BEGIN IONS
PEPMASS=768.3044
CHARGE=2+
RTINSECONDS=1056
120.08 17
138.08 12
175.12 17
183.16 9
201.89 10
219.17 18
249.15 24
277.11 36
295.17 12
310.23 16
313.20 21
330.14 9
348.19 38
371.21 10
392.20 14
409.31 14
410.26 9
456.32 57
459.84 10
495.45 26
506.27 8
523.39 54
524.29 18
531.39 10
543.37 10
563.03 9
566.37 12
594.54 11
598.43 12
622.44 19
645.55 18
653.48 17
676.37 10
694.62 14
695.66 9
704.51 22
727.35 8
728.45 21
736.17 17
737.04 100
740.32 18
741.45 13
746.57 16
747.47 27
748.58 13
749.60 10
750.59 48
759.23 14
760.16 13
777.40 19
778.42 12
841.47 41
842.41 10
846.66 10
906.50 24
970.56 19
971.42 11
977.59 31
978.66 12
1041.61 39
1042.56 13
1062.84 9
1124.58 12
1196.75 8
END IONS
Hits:
  FEAM(ox)AETSEDSM(ox)R, confident
Mods: oxidation on M4 and oxidation on M12; Elemental formula: C60H94N16O27S2; Calculated mass: 1534.5916 Da; Mass error: +1.7 ppm; Intensity explained: 31%; Backbone bonds with an ion: 9 of 12; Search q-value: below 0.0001; Protein: Uncharacterized protein (TGME49_307020, A0A125YMY2); Organism: Toxoplasma gondii; Measured neutral mass: 1534.594 Da
Matched peaks: y7 = 841.47 | y9 = 1041.61 | b3 = 348.19 | b2 = 277.11 | b4 = 495.45 | a2 = 249.15 | y8 = 970.56 | y6 = 740.32 | y1 = 175.12 | y5 = 653.48 | parent-H2O^2 = 759.23 | y3 = 409.31 | y3-NH3 = 392.20 | y9 isotope = 1042.56 | b5 = 566.37 | y8 isotope = 971.42 | y7 isotope = 842.41 | b3-H2O = 330.14 | y4-H2O = 506.27

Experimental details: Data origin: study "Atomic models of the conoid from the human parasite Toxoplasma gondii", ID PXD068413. The origin of the sample is Toxoplasma gondii. The peptides result from digestion with trypsin. Which instrument? Orbitrap Eclipse. The fragment scans are low resolution (about ±0.5 m/z).